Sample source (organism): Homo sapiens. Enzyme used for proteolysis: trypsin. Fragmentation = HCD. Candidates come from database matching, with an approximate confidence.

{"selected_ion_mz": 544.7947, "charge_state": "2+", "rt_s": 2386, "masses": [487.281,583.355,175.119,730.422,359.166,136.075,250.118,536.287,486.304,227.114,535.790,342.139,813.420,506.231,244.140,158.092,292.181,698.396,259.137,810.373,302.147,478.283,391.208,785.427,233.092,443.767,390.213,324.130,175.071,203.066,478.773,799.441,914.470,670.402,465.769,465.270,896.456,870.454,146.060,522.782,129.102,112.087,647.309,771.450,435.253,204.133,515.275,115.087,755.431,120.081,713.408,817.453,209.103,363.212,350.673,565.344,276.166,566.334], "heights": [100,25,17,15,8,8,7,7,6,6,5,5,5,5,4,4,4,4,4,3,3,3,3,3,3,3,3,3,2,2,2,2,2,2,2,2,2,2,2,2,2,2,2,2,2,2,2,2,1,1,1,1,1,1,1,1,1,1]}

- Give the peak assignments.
  y1+	175.119
y2+	276.166
y4+	486.304
y5+	583.355
y5++	292.181
y6+	730.422
y7++	443.767
y8++	487.281
b2+	203.066
b3+	359.166
b4+	506.231
b5++	302.147
b6++	350.673
b7+	813.420
b8+	914.470
y1-NH3+	158.092
y2-NH3+	259.137
y5-H2O+	565.344
y5-NH3+	566.334
y7-NH3++	435.253
y8-NH3++	478.773
b3-NH3+	342.139
b8-H2O+	896.456
a2+	175.071
a7+	785.427
prec-H2O++	535.790
int. SR	244.140
int. SRF	391.208
imm R-NH3	112.087
imm F	120.081
prec-H2O++ 13C	536.287

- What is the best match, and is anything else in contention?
  DSRFPPLTR [firm]

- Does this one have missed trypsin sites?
  1, C-terminal to R3.

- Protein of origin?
  AMMECR1-like protein (AMMECR1L, Q6DCA0), residues 177 to 185.

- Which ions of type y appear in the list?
  y1, y2, y4, y5, y6, y7 and y8.